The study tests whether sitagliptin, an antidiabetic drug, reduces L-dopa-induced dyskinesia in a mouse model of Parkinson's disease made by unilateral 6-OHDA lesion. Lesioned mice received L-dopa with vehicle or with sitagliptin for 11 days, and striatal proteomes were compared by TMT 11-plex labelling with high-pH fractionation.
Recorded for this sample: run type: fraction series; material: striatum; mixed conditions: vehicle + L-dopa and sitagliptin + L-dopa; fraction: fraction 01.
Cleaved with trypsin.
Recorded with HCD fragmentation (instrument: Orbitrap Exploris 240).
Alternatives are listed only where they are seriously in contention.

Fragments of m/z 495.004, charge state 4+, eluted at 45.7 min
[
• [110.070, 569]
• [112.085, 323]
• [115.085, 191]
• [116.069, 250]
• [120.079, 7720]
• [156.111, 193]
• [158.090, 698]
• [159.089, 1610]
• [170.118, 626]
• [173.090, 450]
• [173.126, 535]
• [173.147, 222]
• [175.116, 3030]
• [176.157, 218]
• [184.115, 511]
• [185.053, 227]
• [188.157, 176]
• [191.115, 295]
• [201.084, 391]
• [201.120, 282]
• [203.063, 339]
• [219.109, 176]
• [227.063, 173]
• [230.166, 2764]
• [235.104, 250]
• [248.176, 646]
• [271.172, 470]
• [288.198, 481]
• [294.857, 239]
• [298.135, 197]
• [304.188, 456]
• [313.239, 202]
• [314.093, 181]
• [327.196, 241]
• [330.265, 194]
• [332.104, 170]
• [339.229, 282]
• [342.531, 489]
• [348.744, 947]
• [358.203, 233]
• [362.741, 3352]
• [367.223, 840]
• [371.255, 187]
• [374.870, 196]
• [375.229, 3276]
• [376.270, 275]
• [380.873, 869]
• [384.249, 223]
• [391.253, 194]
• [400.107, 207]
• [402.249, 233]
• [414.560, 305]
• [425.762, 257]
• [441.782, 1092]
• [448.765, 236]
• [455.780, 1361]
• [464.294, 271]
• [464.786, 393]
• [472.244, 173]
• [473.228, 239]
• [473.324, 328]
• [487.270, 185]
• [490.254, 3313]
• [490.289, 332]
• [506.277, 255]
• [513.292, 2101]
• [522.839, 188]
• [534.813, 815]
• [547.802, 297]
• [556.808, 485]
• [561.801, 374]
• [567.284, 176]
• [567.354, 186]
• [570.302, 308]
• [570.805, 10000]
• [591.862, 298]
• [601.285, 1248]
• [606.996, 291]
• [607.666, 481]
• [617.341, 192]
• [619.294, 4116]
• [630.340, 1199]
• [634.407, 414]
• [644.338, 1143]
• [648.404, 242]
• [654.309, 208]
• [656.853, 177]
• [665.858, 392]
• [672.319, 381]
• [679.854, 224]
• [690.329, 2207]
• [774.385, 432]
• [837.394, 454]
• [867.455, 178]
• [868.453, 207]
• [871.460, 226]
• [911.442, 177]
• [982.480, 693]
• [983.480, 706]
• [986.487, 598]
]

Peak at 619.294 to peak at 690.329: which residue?
Gap: 71.035 | Match: alanine (A) | Residue mass: 71.037

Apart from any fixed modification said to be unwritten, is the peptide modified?
Yes, the peptide has a TMT 6/10/11-plex tag on the N-terminus, a TMT 6/10/11-plex tag on K2 and deamidation on N4.

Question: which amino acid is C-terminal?
Arginine (R).

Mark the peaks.
175.12 is y1; 288.20 is y2; 375.23 is y3; 490.25 is y4; 619.29 is y5; 690.33 is y6; 837.39 is y7; 367.22 is b1; 184.12 is b1^2; 362.74 is b2^2; 455.78 is b3^2; 304.19 is b3^3; 513.29 is b4^2; 342.53 is b4^3; 570.81 is b5^2; 380.87 is b5^3; 644.34 is b6^2; 679.85 is b7^2; 158.09 is y1-NH3; 271.17 is y2-NH3; 358.20 is y3-NH3; 472.24 is y4-H2O; 473.23 is y4-NH3; 601.29 is y5-H2O; 672.32 is y6-H2O; 561.80 is b5-H2O^2; 339.23 is a1; 173.09 is internal-AE-CO; 173.13 is internal-SL-CO; 185.05 is internal-DS-H2O; 191.12 is internal-FA-CO; 201.08 is internal-AE; 201.12 is internal-SL; 203.06 is internal-DS; 219.11 is internal-FA; 314.09 is internal-EDS-H2O; 332.10 is internal-EDS; 774.39 is internal-K(tmt)WN(deam)D; 110.07 is H immonium; 112.09 is R-NH3 immonium; 120.08 is F immonium; 159.09 is W immonium; 230.17 is whole tag

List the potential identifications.
(tmt)-HK(tmt)WN(deam)DFAEDSLR
Confidence: 99%
Competing matches: -

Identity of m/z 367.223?
The ion at m/z 367.223 is b1, corresponding to the first residue (H), charge 1+.

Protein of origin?
Dynamin-like GTPase OPA1, mitochondrial (Opa1, P58281), residues 712 to 723; it is shared, with other genes numbering 1.

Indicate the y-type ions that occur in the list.
y1, y2, y3, y4, y5, y6 and y7.

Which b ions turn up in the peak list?
b1, b2, b3, b4, b5, b6 and b7.